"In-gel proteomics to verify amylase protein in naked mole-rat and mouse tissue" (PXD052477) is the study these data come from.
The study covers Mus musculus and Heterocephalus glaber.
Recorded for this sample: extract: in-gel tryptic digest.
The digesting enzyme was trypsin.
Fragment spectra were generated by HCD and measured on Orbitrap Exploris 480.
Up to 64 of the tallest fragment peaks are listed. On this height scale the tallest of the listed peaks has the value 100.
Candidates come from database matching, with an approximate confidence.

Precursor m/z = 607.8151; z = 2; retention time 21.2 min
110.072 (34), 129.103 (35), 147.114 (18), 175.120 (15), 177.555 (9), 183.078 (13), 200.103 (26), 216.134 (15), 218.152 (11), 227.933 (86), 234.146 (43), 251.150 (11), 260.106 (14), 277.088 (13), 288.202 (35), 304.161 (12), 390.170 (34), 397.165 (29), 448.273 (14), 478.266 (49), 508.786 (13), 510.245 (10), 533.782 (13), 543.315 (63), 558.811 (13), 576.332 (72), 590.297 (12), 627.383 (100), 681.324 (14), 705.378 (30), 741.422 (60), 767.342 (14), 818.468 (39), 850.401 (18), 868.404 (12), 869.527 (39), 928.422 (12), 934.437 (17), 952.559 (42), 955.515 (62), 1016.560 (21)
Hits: {"MQHLEQTLSK": 0.99}
Modifications: none
Calculated monoisotopic mass: 1213.6125 Da
Mass error: +2.6 ppm
Explained intensity: 45%
Bond coverage: 8 of 9
Stretches of unproven order: M1-Q2
Fragment matches:
576.33,y5
955.52,y8
478.27,y8^2
234.15,y2
818.47,y7
129.10,y1-H2O
110.07,H immonium
705.38,y6
397.17,b3
850.40,b7-H2O
147.11,y1
216.13,y2-H2O
260.11,b2
448.27,y4
767.34,b6
533.78,y9-NH3^2
868.40,b7
251.15,int HL
510.25,b4